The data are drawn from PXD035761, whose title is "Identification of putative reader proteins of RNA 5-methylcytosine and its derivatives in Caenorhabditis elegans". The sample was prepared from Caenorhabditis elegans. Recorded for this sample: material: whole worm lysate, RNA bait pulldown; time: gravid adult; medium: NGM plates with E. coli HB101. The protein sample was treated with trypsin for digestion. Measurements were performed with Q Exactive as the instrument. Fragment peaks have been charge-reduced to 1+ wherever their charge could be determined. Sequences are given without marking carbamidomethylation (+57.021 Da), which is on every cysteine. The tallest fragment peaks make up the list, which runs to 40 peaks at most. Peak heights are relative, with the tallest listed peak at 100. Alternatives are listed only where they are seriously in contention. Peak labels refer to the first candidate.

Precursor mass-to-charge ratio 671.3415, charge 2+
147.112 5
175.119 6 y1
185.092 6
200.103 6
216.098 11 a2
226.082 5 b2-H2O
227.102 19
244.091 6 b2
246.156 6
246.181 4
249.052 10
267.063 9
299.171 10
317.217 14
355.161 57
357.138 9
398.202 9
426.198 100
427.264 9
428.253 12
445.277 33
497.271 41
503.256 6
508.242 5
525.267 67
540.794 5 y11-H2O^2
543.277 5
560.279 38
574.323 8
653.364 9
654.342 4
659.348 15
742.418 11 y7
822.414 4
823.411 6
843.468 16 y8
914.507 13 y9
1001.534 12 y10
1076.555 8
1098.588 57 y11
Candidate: NEPSATASQAPIR, probability 99%
Theoretical neutral mass: 1340.6684 Da | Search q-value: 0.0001 | Protein: ABC transporter domain-containing protein (abcf-3, Q20306) | Species: Caenorhabditis elegans | Observed mass: 1340.668 Da